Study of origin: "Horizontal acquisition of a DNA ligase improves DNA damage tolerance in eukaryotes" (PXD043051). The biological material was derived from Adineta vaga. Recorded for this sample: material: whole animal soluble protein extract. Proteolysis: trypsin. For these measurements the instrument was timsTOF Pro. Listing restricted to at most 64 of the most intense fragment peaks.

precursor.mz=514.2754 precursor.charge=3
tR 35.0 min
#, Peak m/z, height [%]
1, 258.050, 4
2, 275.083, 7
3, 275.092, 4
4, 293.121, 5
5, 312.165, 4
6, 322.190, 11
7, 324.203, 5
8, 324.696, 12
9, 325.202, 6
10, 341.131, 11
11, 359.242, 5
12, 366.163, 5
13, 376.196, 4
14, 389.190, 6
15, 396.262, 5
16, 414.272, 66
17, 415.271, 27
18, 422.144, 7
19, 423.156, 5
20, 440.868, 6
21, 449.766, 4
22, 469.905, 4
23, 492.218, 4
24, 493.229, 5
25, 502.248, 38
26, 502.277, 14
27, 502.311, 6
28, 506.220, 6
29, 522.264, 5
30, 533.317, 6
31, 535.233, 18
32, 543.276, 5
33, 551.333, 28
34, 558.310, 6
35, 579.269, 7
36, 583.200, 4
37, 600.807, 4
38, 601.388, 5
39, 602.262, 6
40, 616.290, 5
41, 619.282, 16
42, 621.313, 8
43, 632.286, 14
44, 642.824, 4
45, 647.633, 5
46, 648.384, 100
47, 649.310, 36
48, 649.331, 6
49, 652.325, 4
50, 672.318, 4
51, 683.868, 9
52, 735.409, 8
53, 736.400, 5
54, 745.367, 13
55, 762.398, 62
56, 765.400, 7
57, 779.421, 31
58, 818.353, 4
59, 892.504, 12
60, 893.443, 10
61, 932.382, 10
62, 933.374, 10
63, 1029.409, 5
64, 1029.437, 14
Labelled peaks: [(648.38, "y6"), (414.27, "y4"), (762.40, "b6"), (502.25, "b4"), (649.31, "b5"), (779.42, "y7"), (551.33, "y5"), (535.23, "int. NC[+57.0215]FL"), (502.28, "int. PHPGL"), (632.29, "b5-NH3"), (745.37, "b6-NH3"), (324.70, "y6²⁺"), (892.50, "y8"), (893.44, "b7"), (275.08, "int. NC[+57.0215]"), (396.26, "y4-H2O"), (366.16, "int. MPH"), (324.20, "b3-H2O")]
Best match: KVNC[+57.0215]FLMPHPGLK
Estimated confidence: 99%
Alternative assignments: -
Mods: carbamidomethylation on C4; Calculated mass: 1539.8054 Da; Bond coverage: 6 of 12